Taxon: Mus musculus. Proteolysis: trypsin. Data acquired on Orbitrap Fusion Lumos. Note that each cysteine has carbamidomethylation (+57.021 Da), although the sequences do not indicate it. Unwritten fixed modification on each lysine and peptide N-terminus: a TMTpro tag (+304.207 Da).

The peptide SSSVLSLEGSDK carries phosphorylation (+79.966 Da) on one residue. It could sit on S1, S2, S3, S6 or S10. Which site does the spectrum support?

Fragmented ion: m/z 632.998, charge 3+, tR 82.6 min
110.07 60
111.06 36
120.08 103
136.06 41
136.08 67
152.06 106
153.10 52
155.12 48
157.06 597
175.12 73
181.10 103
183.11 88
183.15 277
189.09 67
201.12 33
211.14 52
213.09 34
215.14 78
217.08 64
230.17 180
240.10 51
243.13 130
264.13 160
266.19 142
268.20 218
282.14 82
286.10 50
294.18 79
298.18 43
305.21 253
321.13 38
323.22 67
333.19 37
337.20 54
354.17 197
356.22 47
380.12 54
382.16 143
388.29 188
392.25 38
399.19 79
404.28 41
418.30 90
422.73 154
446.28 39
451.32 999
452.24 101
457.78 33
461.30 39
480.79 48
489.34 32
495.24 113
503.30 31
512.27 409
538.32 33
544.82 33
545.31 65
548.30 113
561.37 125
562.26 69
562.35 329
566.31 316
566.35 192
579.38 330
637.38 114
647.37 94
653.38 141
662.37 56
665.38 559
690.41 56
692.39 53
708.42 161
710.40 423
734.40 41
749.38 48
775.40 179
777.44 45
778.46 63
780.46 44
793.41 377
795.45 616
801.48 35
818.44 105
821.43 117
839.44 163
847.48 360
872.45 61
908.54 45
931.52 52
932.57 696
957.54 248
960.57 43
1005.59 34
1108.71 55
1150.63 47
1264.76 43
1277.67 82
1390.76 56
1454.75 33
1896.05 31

Checked against b3 at 566.31, b4 at 665.38 and b5 at 778.46: S6 fits, no fit for S3. Checked against b3 at 566.31, b4 at 665.38 and b5 at 778.46: S6 fits, no fit for S2. The ions y3 at 653.38, y4 at 710.40 and y5 at 839.44 fit S6 and not S10. SSSVLS(ph)LEGSDK, modified at S6.

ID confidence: very strong
Peaks accounted for: y1 = 451.32, y2 = 566.35, y3 = 653.38, y4 = 710.40, y5 = 839.44, b1 = 392.25, b3 = 566.31, b4 = 665.38, b5 = 778.46, y4-H2O = 692.39, y5-H2O = 821.43, b3-H2O = 548.30, b4-H2O = 647.37, b6-H3PO4 = 847.48, b7-H3PO4 = 960.57, a3 = 538.32, a4 = 637.38, tag ion = 305.21